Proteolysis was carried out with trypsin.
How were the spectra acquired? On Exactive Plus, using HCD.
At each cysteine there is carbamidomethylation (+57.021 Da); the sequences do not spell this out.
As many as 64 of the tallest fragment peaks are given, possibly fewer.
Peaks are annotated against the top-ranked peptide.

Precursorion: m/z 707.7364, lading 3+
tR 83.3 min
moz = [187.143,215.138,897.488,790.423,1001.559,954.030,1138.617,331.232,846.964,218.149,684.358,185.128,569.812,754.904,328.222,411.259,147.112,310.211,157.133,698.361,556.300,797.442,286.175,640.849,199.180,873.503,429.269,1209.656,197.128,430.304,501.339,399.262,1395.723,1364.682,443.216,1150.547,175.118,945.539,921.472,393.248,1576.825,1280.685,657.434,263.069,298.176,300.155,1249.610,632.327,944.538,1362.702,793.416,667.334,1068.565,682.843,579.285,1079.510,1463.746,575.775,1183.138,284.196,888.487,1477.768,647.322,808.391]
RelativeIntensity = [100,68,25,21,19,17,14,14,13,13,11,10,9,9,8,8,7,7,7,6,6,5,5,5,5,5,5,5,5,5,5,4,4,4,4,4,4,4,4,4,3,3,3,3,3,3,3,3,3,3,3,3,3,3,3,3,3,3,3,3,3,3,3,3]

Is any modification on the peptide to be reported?
No, nothing to report.

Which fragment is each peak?
147.112: y1 +K | 218.149: y2 +A | 331.232: y3 +L | 430.304: y4 +V | 501.339: y5 +A | 657.434: y7 +GV | 873.503: y9 +SE | 944.538: y10 +A | 1001.559: y11 +G | 1138.617: y12 +H | 569.812: y12^2 | 1209.656: y13 +A | 1280.685: y14 +A | 640.849: y14^2 | 1395.723: y15 +D | 698.361: y15^2 | 754.904: y16^2 +L | 790.423: y17^2 +A | 846.964: y18^2 +L | 897.488: y19^2 +T | 954.030: y20^2 +I | 215.138: b2 +TL | 328.222: b3 +I | 429.269: b4 +T | 888.487: y19-H2O^2 | 197.128: b2-H2O | 310.211: b3-H2O | 411.259: b4-H2O | 187.143: a2 | 157.133: int. LA-CO | 185.128: int. LA | 284.196: int. AVL | 286.175: int. TLA | 300.155: int. ALD | 945.539: y10 13C

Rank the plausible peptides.
TLITLALDAAHGASEGVAVLAK - confident